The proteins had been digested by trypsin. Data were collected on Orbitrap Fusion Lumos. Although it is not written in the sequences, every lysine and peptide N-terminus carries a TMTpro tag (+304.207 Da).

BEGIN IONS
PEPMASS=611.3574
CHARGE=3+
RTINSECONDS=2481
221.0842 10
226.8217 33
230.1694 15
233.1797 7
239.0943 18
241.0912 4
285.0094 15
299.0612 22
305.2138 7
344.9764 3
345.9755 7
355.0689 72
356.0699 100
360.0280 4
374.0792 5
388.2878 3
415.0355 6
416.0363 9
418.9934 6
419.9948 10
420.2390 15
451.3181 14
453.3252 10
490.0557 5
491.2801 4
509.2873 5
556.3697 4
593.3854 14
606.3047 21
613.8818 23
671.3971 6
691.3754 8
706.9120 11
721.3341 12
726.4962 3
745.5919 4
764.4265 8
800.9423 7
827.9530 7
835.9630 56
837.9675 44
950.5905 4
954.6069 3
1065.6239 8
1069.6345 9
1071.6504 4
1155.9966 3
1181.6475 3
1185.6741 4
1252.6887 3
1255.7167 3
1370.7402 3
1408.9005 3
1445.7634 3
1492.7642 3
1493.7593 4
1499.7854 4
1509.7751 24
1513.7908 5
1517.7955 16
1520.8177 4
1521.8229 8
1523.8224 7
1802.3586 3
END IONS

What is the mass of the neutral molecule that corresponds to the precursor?
The value is 1831.050 Da, the product of (m/z − 1.00728) and 3.

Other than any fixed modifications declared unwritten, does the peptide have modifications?
Yes, deamidation on N3.

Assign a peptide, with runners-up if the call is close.
DAN[+0.9840]DEVKK
Conf.: 99%

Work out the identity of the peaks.
305.2138 = cleaved tag, 420.2390 = b1, 451.3181 = y1, 491.2801 = b2, 556.3697 = y4++, 606.3047 = b3, 613.8818 = y5++, 671.3971 = y6++, 691.3754 = b7++, 706.9120 = y7++, 721.3341 = b4

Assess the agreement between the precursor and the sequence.
That is an error of -0.3 ppm, since the calculated m/z is 611.3576.